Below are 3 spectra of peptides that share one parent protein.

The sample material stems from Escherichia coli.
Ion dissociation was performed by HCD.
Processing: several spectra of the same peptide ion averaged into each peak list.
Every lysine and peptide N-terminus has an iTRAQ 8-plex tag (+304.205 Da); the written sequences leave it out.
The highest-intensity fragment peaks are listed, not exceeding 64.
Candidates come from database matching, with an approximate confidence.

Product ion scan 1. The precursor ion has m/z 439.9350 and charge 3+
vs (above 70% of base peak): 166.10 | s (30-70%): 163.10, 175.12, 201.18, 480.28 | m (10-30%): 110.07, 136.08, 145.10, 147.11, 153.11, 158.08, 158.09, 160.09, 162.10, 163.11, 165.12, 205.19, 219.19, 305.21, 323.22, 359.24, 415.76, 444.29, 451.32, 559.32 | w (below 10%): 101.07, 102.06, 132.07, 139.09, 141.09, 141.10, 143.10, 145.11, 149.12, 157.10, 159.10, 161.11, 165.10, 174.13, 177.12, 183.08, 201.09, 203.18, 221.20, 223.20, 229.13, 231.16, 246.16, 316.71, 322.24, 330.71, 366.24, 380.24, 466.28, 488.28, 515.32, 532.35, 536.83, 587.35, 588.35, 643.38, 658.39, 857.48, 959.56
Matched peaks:
* 175.12 = y1 +R
* 246.16 = y2 +A
* 359.24 = y3 +L
* 488.28 = y4 +E
* 559.32 = y5 +A
* 658.39 = y6 +V
* 857.48 = y8 +AQ
* 231.16 = b1²⁺ +R
* 532.35 = b2 +A
* 330.71 = b3²⁺ +Q
* 380.24 = b4²⁺ +V
* 415.76 = b5²⁺ +A
* 959.56 = b6 +E
* 480.28 = b6²⁺
* 536.83 = b7²⁺ +L
* 158.09 = y1-NH3
* 229.13 = y2-NH3
* 515.32 = b2-NH3
* 643.38 = b3-NH3
* 101.07 = Imm-Q
* 102.06 = Imm-E
* 305.21 = intact tag
ID: RAQVAELAR
P(correct): 0.99

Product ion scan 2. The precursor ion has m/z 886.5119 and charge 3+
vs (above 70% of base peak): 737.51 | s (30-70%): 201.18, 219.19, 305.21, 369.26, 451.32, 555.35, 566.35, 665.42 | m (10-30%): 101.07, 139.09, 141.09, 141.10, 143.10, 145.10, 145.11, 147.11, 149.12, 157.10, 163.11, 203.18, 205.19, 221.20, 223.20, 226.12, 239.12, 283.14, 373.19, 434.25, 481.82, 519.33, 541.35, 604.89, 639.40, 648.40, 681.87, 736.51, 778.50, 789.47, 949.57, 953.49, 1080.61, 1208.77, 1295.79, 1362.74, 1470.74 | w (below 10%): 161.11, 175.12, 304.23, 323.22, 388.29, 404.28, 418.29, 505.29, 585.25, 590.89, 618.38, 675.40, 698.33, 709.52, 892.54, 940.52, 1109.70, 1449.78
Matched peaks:
* 451.32 = y1 +K
* 566.35 = y2 +D
* 665.42 = y3 +V
* 778.50 = y4 +I
* 892.54 = y5 +N
* 949.57 = y6 +G
* 1080.61 = y7 +M
* 1362.74 = y10 +PGQ
* 681.87 = y10²⁺
* 1449.78 = y11 +S
* 737.51 = b1 +K
* 369.26 = b1²⁺
* 481.82 = b3²⁺ +PQ
* 1109.70 = b4 +F
* 555.35 = b4²⁺
* 1208.77 = b5 +V
* 604.89 = b5²⁺
* 1295.79 = b6 +S
* 648.40 = b6²⁺
* 789.47 = b9²⁺ +PGQ
* 940.52 = b12²⁺ +MGN
* 639.40 = b6-H2O²⁺
* 709.52 = a1
* 226.12 = PQ internal
* 283.14 = PGQ internal
* 373.19 = PQF internal
* 585.25 = PGQMGN internal
* 101.07 = Imm-Q
* 305.21 = intact tag
ID: KPQFVSPGQMGNIVDK
P(correct): 0.99

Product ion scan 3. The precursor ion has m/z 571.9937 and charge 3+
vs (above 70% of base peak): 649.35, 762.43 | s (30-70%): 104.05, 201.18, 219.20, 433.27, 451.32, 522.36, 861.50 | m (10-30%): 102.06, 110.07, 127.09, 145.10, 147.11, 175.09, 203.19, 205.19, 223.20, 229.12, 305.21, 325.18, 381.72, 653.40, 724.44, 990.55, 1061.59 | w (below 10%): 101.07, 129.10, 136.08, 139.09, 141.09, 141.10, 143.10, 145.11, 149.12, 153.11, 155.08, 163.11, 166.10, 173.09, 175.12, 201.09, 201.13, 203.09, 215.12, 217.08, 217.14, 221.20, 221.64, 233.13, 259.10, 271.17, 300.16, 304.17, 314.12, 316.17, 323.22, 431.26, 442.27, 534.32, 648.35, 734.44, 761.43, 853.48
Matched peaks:
* 451.32 = y1 +K
* 522.36 = y2 +A
* 653.40 = y3 +M
* 724.44 = y4 +A
* 853.48 = y5 +E
* 433.27 = b1 +Q
* 534.32 = b2 +T
* 649.35 = b3 +D
* 762.43 = b4 +L
* 861.50 = b5 +V
* 990.55 = b6 +E
* 1061.59 = b7 +A
* 734.44 = a4
* 173.09 = EA-CO internal
* 175.09 = AM-CO internal
* 201.09 = EA internal
* 201.13 = DL-CO internal
* 203.09 = AM internal
* 217.08 = TD internal
* 229.12 = DL internal
* 300.16 = VEA internal
* 101.07 = Imm-Q
* 102.06 = Imm-E
* 104.05 = Imm-M
* 305.21 = intact tag
ID: QTDLVEAMAK
P(correct): 0.99

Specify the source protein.
2-dehydro-3-deoxyphosphooctonate aldolase (kdsA, P0A715).

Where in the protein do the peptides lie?
QTDLVEAMAK (121-130), KPQFVSPGQMGNIVDK (139-154), RAQVAELAR (218-226).

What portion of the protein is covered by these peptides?
Covered residues: 35/284 (12%).